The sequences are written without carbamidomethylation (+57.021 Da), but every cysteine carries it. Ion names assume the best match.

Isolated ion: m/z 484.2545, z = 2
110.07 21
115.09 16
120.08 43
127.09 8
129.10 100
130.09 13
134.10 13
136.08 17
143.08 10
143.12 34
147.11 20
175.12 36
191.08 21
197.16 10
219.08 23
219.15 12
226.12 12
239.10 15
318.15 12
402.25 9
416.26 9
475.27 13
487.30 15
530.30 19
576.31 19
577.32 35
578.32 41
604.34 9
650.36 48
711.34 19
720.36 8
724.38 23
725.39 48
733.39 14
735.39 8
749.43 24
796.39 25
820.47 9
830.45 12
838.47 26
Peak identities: y1 +R = 175.12, y4 +AGL = 416.26, y5 +A = 487.30, y6 +Y = 650.36, y7 +V = 749.43, y8 +A = 820.47, b2 +M(+15.99)A = 219.08, b3 +V = 318.15, a2 = 191.08, Imm-Y = 136.08
Top candidate: M(+15.99)AVYAAGLR (99%)
Mods: oxidation on M1; Chemical formula: C42H70N12O12S; Error: -1.3 ppm; Backbone bonds with an ion: 6 of 8; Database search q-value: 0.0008; Neutral mass: 966.494 Da; Order taken from the database: A6-L8

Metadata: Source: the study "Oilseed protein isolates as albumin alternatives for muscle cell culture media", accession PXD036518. The sample: organism: Brassica napus; material: rapeseed protein isolate; extract: alkaline extraction, acid precipitation, soluble at pH 7.2, ultrafiltration 3 kDa. Protein cleavage by trypsin. Spectra were acquired by HCD fragmentation; the instrument was Orbitrap Exploris 480.